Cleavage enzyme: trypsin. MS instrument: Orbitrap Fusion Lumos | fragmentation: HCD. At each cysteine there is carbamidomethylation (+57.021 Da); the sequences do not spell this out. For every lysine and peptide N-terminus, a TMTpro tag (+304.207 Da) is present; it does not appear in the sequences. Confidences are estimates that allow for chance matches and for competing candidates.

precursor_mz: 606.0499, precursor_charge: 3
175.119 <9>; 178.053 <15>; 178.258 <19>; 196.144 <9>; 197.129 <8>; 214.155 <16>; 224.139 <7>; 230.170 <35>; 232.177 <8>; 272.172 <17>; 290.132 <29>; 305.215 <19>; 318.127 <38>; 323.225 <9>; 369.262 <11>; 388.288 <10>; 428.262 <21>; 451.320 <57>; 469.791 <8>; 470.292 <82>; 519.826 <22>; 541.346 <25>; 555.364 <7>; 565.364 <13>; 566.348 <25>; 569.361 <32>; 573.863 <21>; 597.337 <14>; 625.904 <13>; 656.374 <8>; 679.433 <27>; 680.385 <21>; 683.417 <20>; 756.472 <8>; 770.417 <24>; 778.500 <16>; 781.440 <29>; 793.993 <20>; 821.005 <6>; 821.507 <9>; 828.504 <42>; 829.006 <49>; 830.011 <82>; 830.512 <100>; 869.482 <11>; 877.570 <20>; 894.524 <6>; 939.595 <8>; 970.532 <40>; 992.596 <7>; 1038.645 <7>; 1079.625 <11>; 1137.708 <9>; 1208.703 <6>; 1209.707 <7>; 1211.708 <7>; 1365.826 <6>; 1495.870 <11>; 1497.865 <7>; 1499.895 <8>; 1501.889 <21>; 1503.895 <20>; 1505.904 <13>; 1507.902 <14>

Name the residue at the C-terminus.
Lysine [K].

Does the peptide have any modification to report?
No modifications to list.

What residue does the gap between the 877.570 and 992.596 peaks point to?
Peak-to-peak difference 115.026; matches aspartate (D), residue mass 115.027.

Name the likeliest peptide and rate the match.
1. KSDVVLDK, probability 99%

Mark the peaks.
ion	m/z
b3++	470.292
y1	451.320
b5++	569.361
y3	679.433
y2	566.348
b4++	519.826
y5	877.570
b7++	683.417
tag ion	305.215
y4	778.500
b6++	625.904
y7	1079.625
b1++	369.262
b5	1137.708
y6	992.596
b4	1038.645
b7	1365.826

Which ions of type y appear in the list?
y1, y2, y3, y4, y5, y6 and y7.

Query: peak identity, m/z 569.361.
m/z 569.361 is b5++: the first 5 residues (KSDVV), charge 2+.

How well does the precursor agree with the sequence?
The calculated m/z comes out at 606.0502, for an error of -0.5 ppm.